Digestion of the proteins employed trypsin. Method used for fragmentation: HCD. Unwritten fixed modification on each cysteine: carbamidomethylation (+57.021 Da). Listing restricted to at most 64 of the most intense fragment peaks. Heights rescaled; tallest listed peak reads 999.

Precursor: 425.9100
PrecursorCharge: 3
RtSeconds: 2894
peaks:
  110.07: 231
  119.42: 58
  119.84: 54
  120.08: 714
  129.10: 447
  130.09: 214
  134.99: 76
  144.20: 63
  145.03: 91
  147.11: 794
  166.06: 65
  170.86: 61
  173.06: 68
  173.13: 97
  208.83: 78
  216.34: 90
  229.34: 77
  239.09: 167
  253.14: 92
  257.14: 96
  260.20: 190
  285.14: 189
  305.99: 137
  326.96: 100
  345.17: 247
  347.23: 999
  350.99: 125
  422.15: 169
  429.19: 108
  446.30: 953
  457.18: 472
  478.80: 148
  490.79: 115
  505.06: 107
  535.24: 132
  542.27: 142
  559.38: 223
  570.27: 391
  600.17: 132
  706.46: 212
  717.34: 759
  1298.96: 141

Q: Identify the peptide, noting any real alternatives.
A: DGFHIFIVSIK (0.99)

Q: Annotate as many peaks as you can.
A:
* 347.23 = y3
* 446.30 = y4
* 147.11 = y1
* 717.34 = b6
* 120.08 = immonium F
* 457.18 = b4
* 129.10 = y1-H2O
* 570.27 = b5
* 110.07 = immonium H
* 559.38 = y5
* 130.09 = y1-NH3
* 706.46 = y6
* 260.20 = y2
* 285.14 = internal FH
* 478.80 = y8²⁺
* 429.19 = a4
* 173.06 = b2

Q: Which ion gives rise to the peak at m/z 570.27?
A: What appears at m/z 570.27 is b5, namely the first 5 residues (DGFHI), charge 1+.